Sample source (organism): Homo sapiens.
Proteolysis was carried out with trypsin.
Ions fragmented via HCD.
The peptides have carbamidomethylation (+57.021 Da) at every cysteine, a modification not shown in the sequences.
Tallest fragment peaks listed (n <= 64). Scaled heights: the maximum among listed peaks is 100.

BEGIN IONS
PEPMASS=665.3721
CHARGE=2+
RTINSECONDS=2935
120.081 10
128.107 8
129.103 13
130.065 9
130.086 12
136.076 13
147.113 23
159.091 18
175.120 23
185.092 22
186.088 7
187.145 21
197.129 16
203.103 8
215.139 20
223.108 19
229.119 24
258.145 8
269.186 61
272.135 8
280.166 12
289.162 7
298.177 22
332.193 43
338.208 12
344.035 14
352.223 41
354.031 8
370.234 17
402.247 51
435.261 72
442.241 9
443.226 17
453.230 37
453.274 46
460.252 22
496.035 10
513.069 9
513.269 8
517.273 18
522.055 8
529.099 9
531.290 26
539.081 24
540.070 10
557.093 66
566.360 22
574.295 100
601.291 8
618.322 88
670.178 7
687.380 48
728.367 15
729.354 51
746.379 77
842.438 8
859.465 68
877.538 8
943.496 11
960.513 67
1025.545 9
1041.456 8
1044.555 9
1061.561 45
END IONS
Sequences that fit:
1. [+42.0106]-LLTTLQSAQGQK	0.99
Theoretical neutral mass: 1328.7300 Da
Precursor error: -0.3 ppm
Bonds covered: 9 of 11
Protein: Deoxyribonuclease-2-beta (DNASE2B, Q8WZ79)
Protein positions: 225-236
Precursor neutral mass: 1328.730 Da
Order taken from the database: L1-L2, G10-Q11
Fragment ions:
| m/z | ion |
|---|---|
| 147.113 | y1 |
| 332.193 | y3 |
| 460.252 | y4 |
| 531.290 | y5 |
| 618.322 | y6 |
| 746.379 | y7 |
| 859.465 | y8 |
| 960.513 | y9 |
| 1061.561 | y10 |
| 269.186 | b2 |
| 370.234 | b3 |
| 129.103 | y1-H2O |
| 130.086 | y1-NH3 |
| 258.145 | y2-NH3 |
| 442.241 | y4-H2O |
| 443.226 | y4-NH3 |
| 601.291 | y6-NH3 |
| 728.367 | y7-H2O |
| 729.354 | y7-NH3 |
| 842.438 | y8-NH3 |
| 352.223 | b3-H2O |
| 453.274 | b4-H2O |
| 566.360 | b5-H2O |
| 128.107 | a1 |
| 185.092 | TT-H2O internal |
| 186.088 | QG internal |
| 187.145 | LT-CO internal |
| 197.129 | LT-H2O internal |
| 203.103 | TT internal |
| 215.139 | LT internal |